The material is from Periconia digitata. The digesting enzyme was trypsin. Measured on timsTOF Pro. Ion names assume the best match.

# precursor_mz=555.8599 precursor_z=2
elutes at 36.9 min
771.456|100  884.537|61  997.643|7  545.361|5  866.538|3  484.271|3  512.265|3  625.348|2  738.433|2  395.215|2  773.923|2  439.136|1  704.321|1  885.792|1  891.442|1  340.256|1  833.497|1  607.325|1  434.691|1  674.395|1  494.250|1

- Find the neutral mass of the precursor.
  Result 1109.705 Da; calc: (m/z − 1.00728) × 2.

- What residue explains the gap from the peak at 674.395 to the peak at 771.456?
  The gap comes to 97.061. The residue that fits is proline (P), residue mass 97.053.

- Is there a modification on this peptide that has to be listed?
  None.

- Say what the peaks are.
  [(340.256, "b3"), (512.265, "internal PELTA"), (545.361, "y5"), (625.348, "internal PELTAL"), (674.395, "y6"), (771.456, "y7"), (833.497, "b8-H2O"), (884.537, "y8")]

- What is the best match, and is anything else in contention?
  LILPELTALK (confidence 99%)

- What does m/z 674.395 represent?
  m/z 674.395 corresponds to y6, i.e. the last 6 residues (ELTALK), charge 1+.

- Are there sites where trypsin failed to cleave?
  No, none.